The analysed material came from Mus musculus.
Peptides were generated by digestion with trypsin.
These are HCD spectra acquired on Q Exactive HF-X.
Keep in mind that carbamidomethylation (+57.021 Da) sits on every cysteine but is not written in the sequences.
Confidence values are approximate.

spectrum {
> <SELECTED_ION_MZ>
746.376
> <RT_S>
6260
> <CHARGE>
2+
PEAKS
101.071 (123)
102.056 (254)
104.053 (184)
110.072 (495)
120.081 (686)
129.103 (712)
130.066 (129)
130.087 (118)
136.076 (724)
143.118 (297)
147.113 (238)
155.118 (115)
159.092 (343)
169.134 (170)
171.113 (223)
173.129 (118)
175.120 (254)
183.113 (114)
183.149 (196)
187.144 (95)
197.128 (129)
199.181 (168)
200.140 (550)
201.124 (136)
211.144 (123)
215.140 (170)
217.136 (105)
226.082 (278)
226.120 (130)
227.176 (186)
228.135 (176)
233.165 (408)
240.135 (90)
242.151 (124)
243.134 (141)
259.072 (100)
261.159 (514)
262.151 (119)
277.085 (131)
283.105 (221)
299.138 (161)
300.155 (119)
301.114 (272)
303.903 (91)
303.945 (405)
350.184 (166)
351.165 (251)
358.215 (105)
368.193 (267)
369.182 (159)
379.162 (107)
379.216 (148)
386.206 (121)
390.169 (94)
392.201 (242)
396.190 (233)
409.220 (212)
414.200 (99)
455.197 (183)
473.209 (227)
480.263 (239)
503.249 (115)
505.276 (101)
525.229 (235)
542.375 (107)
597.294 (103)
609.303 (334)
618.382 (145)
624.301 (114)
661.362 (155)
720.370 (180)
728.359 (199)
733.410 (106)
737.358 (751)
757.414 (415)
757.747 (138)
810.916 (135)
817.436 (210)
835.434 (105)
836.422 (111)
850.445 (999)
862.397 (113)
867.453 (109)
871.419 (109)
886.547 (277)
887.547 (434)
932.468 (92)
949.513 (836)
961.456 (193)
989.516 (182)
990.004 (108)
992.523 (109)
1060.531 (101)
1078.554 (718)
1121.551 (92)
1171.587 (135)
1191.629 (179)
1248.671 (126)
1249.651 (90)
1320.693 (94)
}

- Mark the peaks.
  175.120: y1, 262.151: y2, 409.220: y3, 480.263: y4, 609.303: y5, 737.358: y6, 369.182: y6^2, 850.445: y7, 949.513: y8, 1078.554: y9, 1191.629: y10, 1248.671: y11, 301.114: b3, 414.200: b4, 1060.531: y9-H2O, 226.082: b2-H2O, 283.105: b3-H2O, 396.190: b4-H2O, 525.229: b5-H2O, 624.301: b6-H2O, 102.056: a1, 386.206: a4, 300.155: GLE internal, 101.071: immonium Q, 120.081: immonium F

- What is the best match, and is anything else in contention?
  {"ENGLEVLQEAFSR": "firm, 99%"}

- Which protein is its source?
  DnaJ heat shock protein family (Hsp40) member C13 (Dnajc13, D4AFX7), residues 1448 to 1460.

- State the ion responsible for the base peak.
  For m/z 850.445, the assignment is y7: the last 7 residues (LQEAFSR), charge 1+.

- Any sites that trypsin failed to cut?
  Zero missed sites.

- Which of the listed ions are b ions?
  b3 and b4.